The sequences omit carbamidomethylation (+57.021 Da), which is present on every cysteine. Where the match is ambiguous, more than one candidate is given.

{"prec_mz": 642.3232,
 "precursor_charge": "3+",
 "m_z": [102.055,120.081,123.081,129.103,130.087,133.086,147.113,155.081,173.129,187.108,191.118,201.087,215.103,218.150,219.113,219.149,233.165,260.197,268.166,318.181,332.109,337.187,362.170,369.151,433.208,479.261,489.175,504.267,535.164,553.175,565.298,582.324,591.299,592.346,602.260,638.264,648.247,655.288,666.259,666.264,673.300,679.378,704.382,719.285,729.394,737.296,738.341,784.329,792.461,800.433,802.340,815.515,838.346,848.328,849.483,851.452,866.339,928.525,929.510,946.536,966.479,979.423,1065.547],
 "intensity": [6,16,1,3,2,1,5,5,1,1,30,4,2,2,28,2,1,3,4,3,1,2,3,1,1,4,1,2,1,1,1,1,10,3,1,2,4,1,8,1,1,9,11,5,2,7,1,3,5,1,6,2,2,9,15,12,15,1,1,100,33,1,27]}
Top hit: SM[+15.9949]M[+15.9949]GGGLAEIPGLSINFAK
Match confidence: high, 99%
PTMs: oxidation on M2 and oxidation on M3 | Molecular formula: C83H137N21O27S2 | Monoisotopic mass: 1923.9434 Da | Bonds covered: 12 of 18 | Protein match: Peroxisomal multifunctional enzyme type 2 (HSD17B4, P51659) | Precursor neutral mass: 1923.948 Da | Order not fixed by the main ion series: S1-G6, N16-F17
Labelled peaks: immonium E 102.055, immonium F 120.081, y1-H2O 129.103, y1-NH3 130.087, y1 147.113, int PG 155.081, int FA-CO 191.118, int AE 201.087, y2 218.150, int FA 219.113, int IPG 268.166, y4 479.261, b6-CH4SO 489.175, b6-H2O 535.164, b6 553.175, int PGLSIN 582.324, y5 592.346, b7-CH4SO 602.260, a7 638.264, b7-H2O 648.247, b7 666.259, b8-CH4SO 673.300, y6 679.378, b8-H2O 719.285, b8 737.296, y7 792.461, b9-CH4SO 802.340, a9 838.346, b9-H2O 848.328, y8 849.483, b9 866.339, y9-H2O 928.525, y9-NH3 929.510, y9 946.536, b10 979.423

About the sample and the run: Sample source (organism): Homo sapiens. Experimental condition: strain: HEK293; material: cell lysate pull-down (bound fraction); extract: nanotrap immunoprecipitation. The proteins were cleaved with trypsin. Instrument: Q Exactive HF. Charge deconvolution was applied to those fragments whose charge was readable.